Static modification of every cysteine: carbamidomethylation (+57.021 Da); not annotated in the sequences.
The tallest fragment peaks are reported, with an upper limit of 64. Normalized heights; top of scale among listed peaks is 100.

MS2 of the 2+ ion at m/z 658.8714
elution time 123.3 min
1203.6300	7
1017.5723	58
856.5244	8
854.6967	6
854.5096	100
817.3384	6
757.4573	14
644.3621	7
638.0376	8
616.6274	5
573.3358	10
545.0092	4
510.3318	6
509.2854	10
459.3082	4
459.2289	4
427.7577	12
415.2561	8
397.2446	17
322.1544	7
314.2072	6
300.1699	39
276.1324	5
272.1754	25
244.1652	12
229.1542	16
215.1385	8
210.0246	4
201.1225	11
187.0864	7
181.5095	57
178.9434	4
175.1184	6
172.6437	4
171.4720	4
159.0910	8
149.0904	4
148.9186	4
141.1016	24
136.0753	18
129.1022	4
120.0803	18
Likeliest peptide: IWYPLNLLER (very high, 99%)
PTMs: none
Formula: C64H97N15O15
Calculated mass: 1315.7289 Da
Precursor error: -0.5 ppm
Cleavages seen: 6 of 9
Protein match: Translation initiation factor eIF2B subunit gamma (EIF2B3, Q9NR50)
Neutral mass: 1315.728 Da
Cleavage: one end was not made by the enzyme
Residues the ladder does not order: N6-E9
Labelled peaks: y1+ +R at 175.1184, y5+ at 644.3621, y6+ +L at 757.4573, y7+ +P at 854.5096, y7++ at 427.7577, y8+ +Y at 1017.5723, y8++ at 509.2854, y9+ +W at 1203.6300, b2+ +IW at 300.1699, a2+ at 272.1754, imm(Y) at 136.0753, imm(W) at 159.0910

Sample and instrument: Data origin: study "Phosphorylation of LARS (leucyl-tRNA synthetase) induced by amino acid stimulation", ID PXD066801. Material from Homo sapiens was analysed. Protease for the digest: trypsin. Data were collected on Orbitrap Eclipse.